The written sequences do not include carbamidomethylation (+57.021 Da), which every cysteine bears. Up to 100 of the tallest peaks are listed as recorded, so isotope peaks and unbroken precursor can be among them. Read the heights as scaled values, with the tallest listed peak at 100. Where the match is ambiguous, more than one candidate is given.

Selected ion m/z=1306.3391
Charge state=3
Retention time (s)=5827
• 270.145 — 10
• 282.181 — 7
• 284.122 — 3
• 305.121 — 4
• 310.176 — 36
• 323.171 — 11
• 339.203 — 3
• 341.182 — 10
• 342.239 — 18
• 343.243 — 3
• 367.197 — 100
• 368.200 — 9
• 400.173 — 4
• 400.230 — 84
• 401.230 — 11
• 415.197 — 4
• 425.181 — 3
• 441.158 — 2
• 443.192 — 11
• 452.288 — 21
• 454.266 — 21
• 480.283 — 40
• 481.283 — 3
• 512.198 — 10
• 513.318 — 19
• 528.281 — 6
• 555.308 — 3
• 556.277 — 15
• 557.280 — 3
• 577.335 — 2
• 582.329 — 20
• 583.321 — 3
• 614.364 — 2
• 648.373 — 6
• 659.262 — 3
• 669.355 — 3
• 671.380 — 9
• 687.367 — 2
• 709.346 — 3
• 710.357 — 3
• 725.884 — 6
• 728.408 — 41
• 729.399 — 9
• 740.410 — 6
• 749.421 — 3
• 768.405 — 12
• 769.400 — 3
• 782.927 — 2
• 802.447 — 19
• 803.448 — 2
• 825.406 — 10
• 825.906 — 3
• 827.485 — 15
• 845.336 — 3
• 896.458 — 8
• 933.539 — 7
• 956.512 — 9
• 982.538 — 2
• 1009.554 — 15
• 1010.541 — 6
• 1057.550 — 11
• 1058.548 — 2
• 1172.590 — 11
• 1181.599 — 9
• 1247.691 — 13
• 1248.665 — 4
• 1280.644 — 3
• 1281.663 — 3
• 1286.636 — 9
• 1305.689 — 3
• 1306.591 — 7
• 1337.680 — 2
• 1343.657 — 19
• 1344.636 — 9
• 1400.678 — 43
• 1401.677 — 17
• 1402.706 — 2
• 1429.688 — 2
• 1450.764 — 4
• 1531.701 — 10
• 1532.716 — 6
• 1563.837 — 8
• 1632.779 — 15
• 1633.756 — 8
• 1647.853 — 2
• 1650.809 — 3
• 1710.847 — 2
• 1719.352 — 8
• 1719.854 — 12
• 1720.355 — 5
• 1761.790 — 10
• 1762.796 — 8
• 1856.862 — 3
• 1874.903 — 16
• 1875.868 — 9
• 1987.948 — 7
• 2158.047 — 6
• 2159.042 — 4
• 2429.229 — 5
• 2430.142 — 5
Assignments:
internal-PAT	270.145
a(3)	282.181
b(3)	310.176
a(4)	339.203
internal-PATA	341.182
b(4)	367.197
b(4) isotope	368.200
y(3)	400.230
y(3) isotope	401.230
a(5)	452.288
internal-PATAI	454.266
b(5)	480.283
b(5) isotope	481.283
y(4)	513.318
b(6)	577.335
internal-PATAIQ	582.329
y(5)	614.364
b(7)	648.373
y(6)	671.380
y(7)	728.408
b(8)	749.421
b(9)-H2O	802.447
b(9)-H2O isotope	803.448
y(8)	827.485
b(10)	933.539
y(9)	956.512
y(10)	1057.550
y(10) isotope	1058.548
y(11)	1172.590
b(12)	1247.691
y(12)	1286.636
y(13)	1343.657
y(14)	1400.678
y(14) isotope	1401.677
y(15)	1531.701
y(15) isotope	1532.716
y(16)	1632.779
y(34)-NH3^2+	1710.847
y(34)^2+	1719.352
y(34)^2+ isotope	1719.854
y(34)^2+ 2nd isotope	1720.355
y(17)	1761.790
y(17) isotope	1762.796
y(18)-H2O	1856.862
y(18)	1874.903
y(19)	1987.948
y(21)	2158.047
y(21) isotope	2159.042
y(24)	2429.229
Peptide matches:
1) [-17.0265]-QVVGLPATAIQWGAIGDVGLILETMGGNDTEVGGTLPQR, very high
Mods: cyclisation to pyroglutamate on the N-terminus
Calculated mass: 3916.0041 Da
Precursor mass error: -2.2 ppm
Explained intensity: 72%
Bonds covered: 27 of 38
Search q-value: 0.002
Protein: Fatty acid synthase (PSYICH_LOCUS15116, A0A9P0DBQ1)

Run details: The sample was taken from Psylliodes chrysocephalus. Protease: trypsin. The fragmentation method was HCD, and the measurements were made on Q Exactive.